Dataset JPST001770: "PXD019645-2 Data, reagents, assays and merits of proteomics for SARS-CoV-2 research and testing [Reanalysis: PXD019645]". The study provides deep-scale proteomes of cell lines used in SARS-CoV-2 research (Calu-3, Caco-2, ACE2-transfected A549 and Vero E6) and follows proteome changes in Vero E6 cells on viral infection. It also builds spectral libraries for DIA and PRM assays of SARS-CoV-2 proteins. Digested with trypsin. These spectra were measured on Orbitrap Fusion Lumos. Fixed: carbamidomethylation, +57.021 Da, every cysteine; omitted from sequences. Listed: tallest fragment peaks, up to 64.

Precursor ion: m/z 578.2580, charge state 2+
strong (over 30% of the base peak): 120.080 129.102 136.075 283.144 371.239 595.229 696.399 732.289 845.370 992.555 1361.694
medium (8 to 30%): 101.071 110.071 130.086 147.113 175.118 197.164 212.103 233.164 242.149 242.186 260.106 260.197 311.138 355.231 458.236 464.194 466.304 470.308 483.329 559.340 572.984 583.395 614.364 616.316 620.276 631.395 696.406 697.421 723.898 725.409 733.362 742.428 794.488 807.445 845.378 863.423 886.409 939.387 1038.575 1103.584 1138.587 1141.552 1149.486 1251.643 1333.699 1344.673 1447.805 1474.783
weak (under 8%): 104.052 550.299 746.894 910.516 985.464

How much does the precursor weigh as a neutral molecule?
In daltons, 1154.501, from (m/z − 1.00728) × 2.

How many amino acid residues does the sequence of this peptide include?
8 amino acid residues.

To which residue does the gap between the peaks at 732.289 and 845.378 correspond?
It works out to 113.089, which fits leucine or isoleucine (L/I) (residue mass 113.084).

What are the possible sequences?
YFLHMCER
Estimated confidence: 98%
Competing matches: none in contention

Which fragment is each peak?
175.118,y1
464.194,y3
595.229,y4
732.289,y5
845.378,y6
311.138,b2
283.144,a2
104.052,immonium M
110.071,immonium H
120.080,immonium F
136.075,immonium Y
Probable second peptide in the scan: FINHHCEPNLVPVR [z=3] - y3 371.239, y4 470.308, y5 583.395, y7 794.488, b9 1149.486